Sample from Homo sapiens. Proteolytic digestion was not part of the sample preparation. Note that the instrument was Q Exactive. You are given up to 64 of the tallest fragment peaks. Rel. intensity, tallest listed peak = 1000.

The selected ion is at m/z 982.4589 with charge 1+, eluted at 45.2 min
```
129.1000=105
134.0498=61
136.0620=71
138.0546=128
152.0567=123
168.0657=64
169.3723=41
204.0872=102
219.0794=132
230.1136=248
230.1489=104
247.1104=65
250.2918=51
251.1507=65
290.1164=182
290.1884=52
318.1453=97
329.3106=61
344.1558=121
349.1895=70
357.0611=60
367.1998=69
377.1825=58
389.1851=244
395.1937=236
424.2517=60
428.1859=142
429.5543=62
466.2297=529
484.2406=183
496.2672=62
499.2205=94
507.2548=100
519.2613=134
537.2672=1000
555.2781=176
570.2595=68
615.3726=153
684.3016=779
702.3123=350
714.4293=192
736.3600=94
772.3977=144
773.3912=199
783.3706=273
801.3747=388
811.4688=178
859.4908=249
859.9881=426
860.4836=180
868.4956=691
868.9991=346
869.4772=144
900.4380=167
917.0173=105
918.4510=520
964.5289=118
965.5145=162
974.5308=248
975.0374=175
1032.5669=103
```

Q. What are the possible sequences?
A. EPSVAAM[Oxidation]VY
Est. probability: 99%

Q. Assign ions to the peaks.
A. int AAM[Oxidation] = 290.1164, int VAAM[Oxidation] = 389.1851, b4-H2O = 395.1937, y3 = 428.1859, b5-H2O = 466.2297, b5 = 484.2406, y4 = 499.2205, b6-H2O = 537.2672, b6 = 555.2781, y5 = 570.2595, b7-H2O = 684.3016, b7 = 702.3123, a8 = 773.3912, b8-H2O = 783.3706, b8 = 801.3747, parent-CH4SO = 918.4510

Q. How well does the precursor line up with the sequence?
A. The mass error is +4.0 ppm, as the calculated m/z is 982.4550.

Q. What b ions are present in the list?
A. b5, b6, b7 and b8.

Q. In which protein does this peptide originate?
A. ATP-citrate synthase (ACLY, P53396), residues 523 to 531.